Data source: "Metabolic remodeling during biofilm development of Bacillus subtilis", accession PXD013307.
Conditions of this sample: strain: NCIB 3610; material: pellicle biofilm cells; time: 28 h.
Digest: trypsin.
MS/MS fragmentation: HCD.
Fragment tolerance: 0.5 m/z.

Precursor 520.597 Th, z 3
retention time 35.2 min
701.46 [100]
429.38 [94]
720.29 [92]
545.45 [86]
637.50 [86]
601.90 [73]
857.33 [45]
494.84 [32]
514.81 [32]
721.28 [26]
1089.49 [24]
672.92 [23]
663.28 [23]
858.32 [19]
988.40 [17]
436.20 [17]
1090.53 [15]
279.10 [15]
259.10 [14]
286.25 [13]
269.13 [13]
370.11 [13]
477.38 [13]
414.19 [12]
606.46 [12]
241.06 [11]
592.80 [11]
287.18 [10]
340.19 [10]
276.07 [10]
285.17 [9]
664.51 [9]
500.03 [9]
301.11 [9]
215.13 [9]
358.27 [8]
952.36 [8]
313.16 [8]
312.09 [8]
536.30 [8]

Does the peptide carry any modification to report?
No, nothing to report.

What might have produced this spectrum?
GTGAAITMHGGGLGFGR (confidence 0.99)

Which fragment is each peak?
y4 (436.20); y7 (663.28); y8 (720.29); y9 (857.33); y9^2 (429.38); y10 (988.40); y10^2 (494.84); y11 (1089.49); y11^2 (545.45); y12^2 (601.90); y13^2 (637.50); y14^2 (672.92); y15^2 (701.46); y2-17 (215.13); y11-18^2 (536.30); y12-18^2 (592.80); b4-18 (269.13); b5-18 (340.19); a4 (259.10); prec-18^3 (514.81); y8 isotope (721.28); y9 isotope (858.32); y11 isotope (1090.53)

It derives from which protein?
Probable xanthine dehydrogenase subunit D (pucD, O32144), residues 426 to 442.

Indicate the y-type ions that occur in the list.
y4, y7, y8, y9, y10, y11, y12, y13, y14 and y15.

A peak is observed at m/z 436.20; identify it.
The peak at m/z 436.20 comes from y4, that is, the last 4 residues (GFGR), charge 1+.